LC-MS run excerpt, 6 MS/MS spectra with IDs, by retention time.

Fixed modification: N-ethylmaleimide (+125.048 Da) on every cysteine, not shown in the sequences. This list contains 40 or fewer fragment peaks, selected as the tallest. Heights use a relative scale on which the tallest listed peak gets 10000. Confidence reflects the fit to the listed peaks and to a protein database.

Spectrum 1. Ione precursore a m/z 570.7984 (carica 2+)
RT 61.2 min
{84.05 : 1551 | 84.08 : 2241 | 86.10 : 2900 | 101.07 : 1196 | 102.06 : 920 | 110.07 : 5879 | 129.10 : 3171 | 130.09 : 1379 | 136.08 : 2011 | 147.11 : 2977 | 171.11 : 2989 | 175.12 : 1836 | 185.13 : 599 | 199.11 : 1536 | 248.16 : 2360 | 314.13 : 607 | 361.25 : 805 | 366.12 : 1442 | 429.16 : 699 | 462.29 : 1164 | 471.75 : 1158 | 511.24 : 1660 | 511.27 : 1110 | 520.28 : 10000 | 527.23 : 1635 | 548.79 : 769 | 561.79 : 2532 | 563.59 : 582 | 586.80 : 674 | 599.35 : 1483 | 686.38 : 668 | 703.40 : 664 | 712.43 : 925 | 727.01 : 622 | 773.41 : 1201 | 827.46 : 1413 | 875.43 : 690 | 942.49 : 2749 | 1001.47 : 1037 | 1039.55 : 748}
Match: TPDDLHTLTK [very strong]
Identified fragments: 84.08 [immonium K-NH3], 86.10 [immonium L/I], 110.07 [immonium H], 129.10 [y1-H2O+], 130.09 [y1-NH3+], 147.11 [y1+], 171.11 [a2+], 199.11 [b2+], 248.16 [y2+], 314.13 [b3+], 361.25 [y3+], 429.16 [b4+], 462.29 [y4+], 471.75 [y8++], 511.27 [y9-H2O++], 520.28 [y9++], 561.79 [precursor-H2O++], 599.35 [y5+], 712.43 [y6+], 827.46 [y7+], 875.43 [b8-H2O+], 942.49 [y8+], 1039.55 [y9+]

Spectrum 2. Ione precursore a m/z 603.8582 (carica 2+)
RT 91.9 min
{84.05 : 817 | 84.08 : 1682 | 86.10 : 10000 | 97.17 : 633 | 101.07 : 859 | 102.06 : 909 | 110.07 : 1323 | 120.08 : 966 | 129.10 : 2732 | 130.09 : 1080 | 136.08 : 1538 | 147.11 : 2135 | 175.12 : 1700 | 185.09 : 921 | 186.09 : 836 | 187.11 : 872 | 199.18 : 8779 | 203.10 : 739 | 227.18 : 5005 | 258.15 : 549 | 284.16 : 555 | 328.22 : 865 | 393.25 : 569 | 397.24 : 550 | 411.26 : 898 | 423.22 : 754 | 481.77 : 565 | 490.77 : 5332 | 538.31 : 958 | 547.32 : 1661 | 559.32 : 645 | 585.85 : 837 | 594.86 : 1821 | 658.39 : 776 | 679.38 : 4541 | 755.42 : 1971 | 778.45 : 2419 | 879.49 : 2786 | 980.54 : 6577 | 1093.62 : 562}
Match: LLTTVGAKFEK [very strong]
Identified fragments: 84.05 [immonium E-H2O], 84.08 [immonium K-NH3], 86.10 [immonium L/I], 102.06 [immonium E], 120.08 [immonium F], 129.10 [y1-H2O+], 130.09 [y1-NH3+], 147.11 [y1+], 185.09 [internal-TT-H2O], 199.18 [a2+], 203.10 [internal-TT], 227.18 [b2+], 258.15 [y2-H2O+], 328.22 [b3+], 411.26 [b4-H2O+], 423.22 [y3+], 481.77 [y9-H2O++], 490.77 [y9++], 538.31 [y10-H2O++], 547.32 [y10++], 594.86 [precursor-H2O++], 679.38 [y6+], 778.45 [y7+], 879.49 [y8+], 980.54 [y9+], 1093.62 [y10+]

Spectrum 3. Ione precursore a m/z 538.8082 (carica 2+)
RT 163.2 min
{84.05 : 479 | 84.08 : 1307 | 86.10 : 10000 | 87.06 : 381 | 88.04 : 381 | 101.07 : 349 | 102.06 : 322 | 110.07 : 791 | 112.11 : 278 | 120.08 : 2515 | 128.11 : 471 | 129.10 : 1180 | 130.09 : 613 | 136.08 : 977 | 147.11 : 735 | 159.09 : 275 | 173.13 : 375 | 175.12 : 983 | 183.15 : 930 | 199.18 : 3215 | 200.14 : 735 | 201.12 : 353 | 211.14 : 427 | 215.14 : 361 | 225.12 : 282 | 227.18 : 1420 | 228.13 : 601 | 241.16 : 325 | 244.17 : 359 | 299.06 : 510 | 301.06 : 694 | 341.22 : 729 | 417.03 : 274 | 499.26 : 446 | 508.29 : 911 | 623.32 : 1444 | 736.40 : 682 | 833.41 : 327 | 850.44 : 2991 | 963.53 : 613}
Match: ILNIDSFVR [very strong]
Identified fragments: 86.10 [immonium L/I], 87.06 [immonium N], 88.04 [immonium D], 120.08 [immonium F], 175.12 [y1+], 199.18 [a2+], 200.14 [internal-LN-CO], 227.18 [b2+], 228.13 [internal-LN], 341.22 [b3+], 508.29 [y4+], 623.32 [y5+], 736.40 [y6+], 833.41 [y7-NH3+], 850.44 [y7+], 963.53 [y8+]

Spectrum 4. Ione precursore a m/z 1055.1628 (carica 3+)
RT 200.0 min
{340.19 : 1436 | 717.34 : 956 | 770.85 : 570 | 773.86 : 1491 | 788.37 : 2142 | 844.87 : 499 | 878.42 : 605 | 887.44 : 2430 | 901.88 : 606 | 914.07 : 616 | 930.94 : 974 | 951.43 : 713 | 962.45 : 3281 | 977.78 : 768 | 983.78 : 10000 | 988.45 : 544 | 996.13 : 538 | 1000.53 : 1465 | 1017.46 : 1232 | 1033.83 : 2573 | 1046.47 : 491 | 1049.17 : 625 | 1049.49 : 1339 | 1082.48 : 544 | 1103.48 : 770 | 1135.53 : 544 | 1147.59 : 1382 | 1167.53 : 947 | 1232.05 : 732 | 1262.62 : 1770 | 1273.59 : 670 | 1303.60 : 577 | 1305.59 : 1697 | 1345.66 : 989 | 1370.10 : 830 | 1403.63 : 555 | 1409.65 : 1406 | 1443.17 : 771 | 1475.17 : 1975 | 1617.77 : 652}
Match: ITPLEFEKDDDSNLHM[Oxidation]DFIVACSNLR [very strong]
Identified fragments: 340.19 [internal-PLE], 717.34 [y5+], 773.86 [y12++], 788.37 [y6+], 878.42 [y14-H2O++], 887.44 [y7+], 930.94 [y15++], 951.43 [b16++], 983.78 [y24+++], 988.45 [y16++], 1000.53 [y8+], 1017.46 [y25+++], 1033.83 [precursor-CH4SO+++], 1049.17 [precursor-H2O+++], 1049.49 [precursor-NH3+++], 1082.48 [b18++], 1103.48 [y18++], 1135.53 [y19-CH4SO++], 1147.59 [y9+], 1167.53 [y19++], 1232.05 [y20++], 1262.62 [y10+], 1273.59 [y21-CH4SO++], 1303.60 [b11+], 1305.59 [y21++], 1345.66 [y11-CH4SO+], 1370.10 [y22++], 1409.65 [y11+], 1443.17 [y24-CH4SO++], 1475.17 [y24++], 1617.77 [b14+]

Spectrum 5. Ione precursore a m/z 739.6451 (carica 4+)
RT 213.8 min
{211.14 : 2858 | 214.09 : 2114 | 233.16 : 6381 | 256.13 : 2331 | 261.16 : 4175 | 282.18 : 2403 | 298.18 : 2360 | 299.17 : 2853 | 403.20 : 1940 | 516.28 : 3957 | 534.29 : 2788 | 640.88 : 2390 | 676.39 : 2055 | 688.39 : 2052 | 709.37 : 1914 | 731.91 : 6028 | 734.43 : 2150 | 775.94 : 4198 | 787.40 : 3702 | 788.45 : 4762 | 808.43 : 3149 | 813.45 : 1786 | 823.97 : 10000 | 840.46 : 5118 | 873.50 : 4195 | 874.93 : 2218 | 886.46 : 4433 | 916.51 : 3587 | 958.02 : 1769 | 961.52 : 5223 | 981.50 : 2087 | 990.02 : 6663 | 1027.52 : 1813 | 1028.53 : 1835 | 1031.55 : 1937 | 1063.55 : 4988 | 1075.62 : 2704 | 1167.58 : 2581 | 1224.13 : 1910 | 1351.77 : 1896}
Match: AINPLLDDDDQVALSFIFDKLHSQIK [strong]
Identified fragments: 299.17 [b3+], 688.39 [y11++], 731.91 [y12++], 788.45 [y13++], 823.97 [y14++], 873.50 [y15++], 886.46 [y23+++], 1167.58 [y20++], 1224.13 [y21++]

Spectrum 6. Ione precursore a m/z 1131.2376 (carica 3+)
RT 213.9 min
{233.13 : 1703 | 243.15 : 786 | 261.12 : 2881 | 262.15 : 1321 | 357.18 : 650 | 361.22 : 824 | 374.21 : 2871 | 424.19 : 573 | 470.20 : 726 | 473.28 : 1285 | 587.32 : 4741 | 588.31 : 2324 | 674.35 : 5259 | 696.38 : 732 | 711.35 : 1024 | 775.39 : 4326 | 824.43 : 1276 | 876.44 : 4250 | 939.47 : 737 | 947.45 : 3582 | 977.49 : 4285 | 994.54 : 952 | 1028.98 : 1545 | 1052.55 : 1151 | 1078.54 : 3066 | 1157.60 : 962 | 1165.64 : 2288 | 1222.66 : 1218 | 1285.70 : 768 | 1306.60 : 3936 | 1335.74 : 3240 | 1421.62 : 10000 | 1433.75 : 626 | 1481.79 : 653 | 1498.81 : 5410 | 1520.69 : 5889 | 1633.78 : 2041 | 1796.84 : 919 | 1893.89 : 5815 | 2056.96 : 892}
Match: VNKPAWDQLIGLYPYLVDCTTTTSPEVSR [very strong]
Identified fragments: 233.13 [internal-YP-CO], 243.15 [internal-NK], 261.12 [internal-YP], 262.15 [y2+], 357.18 [internal-DQL], 361.22 [y3+], 374.21 [internal-LYP], 424.19 [internal-YPY], 470.20 [internal-PAWD], 473.28 [internal-PYLV], 587.32 [y5+], 588.31 [internal-PYLVD], 674.35 [y6+], 696.38 [b6+], 711.35 [internal-PAWDQL], 775.39 [y7+], 876.44 [y8+], 939.47 [b8+], 947.45 [y16++], 977.49 [y9+], 1028.98 [y17++], 1052.55 [b9+], 1078.54 [y10+], 1165.64 [b10+], 1222.66 [b11+], 1306.60 [y11+], 1335.74 [b12+], 1421.62 [y12+], 1481.79 [b13-NH3+], 1498.81 [b13+], 1520.69 [y13+], 1633.78 [y14+], 1796.84 [y15+], 1893.89 [y16+], 2056.96 [y17+]

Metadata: Source species: Drosophila melanogaster. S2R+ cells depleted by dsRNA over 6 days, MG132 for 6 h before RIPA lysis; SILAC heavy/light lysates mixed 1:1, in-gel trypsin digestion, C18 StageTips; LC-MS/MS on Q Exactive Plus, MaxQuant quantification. Sample details: strain: S2R+; material: cells; genotype: control knockdown (lacZ dsRNA). For digestion, trypsin was used. Spectra were recorded on Q Exactive Plus using HCD fragmentation.